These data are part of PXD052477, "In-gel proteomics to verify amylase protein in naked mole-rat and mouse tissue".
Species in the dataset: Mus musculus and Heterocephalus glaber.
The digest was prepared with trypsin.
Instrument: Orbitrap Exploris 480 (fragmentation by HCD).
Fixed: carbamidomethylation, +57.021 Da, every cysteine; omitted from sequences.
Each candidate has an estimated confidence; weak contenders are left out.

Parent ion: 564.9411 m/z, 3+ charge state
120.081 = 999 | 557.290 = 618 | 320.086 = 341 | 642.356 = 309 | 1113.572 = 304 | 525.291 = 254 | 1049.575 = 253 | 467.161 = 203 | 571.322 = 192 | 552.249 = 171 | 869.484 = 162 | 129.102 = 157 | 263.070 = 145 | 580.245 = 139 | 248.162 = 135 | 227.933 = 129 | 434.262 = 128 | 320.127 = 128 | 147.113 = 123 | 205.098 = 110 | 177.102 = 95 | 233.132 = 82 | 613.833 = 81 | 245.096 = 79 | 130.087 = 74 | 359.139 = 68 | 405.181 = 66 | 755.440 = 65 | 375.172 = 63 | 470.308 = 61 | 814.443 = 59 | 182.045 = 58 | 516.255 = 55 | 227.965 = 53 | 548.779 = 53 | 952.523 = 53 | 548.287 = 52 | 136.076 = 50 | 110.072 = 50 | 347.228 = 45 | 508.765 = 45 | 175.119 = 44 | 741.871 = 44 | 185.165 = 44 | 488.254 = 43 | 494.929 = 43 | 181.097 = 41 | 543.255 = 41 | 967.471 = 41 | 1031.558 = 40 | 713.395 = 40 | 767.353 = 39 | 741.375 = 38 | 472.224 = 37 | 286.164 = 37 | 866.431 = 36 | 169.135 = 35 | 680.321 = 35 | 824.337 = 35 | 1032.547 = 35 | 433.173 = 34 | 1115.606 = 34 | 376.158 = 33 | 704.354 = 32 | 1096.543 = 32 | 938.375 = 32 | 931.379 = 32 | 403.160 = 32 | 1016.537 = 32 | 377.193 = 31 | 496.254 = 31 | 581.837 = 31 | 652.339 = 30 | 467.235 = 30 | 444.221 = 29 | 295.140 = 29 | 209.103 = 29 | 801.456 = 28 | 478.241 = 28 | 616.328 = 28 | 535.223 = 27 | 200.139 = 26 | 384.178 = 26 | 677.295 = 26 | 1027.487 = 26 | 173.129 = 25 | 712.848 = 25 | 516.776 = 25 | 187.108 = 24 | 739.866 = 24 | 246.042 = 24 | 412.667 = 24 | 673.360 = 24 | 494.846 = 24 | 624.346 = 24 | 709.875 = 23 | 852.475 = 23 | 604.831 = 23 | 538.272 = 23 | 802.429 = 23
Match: FGDM[Oxidation]IPM[Oxidation]NLAHSVTK - secure, 99%
Formula: C73H117N19O23S2 | Calculated monoisotopic mass: 1691.8011 Da | Precursor mass error: +0.2 ppm | Intensity explained: 71% | Backbone bonds with an ion: 13 of 14 | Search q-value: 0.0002
Ions assigned: 110.072 = Imm-H, 120.081 = Imm-F, 129.102 = y1-H2O, 130.087 = y1-NH3, 147.113 = y1, 177.102 = a2, 187.108 = int. SV, 205.098 = b2, 209.103 = int. AH, 245.096 = int. PM[Oxidation], 248.162 = y2, 263.070 = int. DM[Oxidation], 286.164 = y5++, 320.127 = b3, 347.228 = y3, 359.139 = int. PM[Oxidation]N, 375.172 = int. M[Oxidation]NL, 403.160 = b4-CH4SO, 433.173 = int. GDM[Oxidation]I, 434.262 = y4, 467.161 = b4, 472.224 = int. IPM[Oxidation]N, 508.765 = y9++, 525.291 = y10-CH4SO++, 548.287 = y10-H2O++, 548.779 = y10-NH3++, 552.249 = a5, 557.290 = y10++, 571.322 = y5, 580.245 = b5, 581.837 = y11-CH4SO++, 604.831 = y11-H2O++, 613.833 = y11++, 624.346 = y6-H2O, 642.356 = y6, 677.295 = b6, 680.321 = int. PM[Oxidation]NLAH, 755.440 = y7, 824.337 = b7, 869.484 = y8, 938.375 = b8, 952.523 = y9-CH4SO, 1049.575 = y10-CH4SO, 1096.543 = y10-NH3, 1113.572 = y10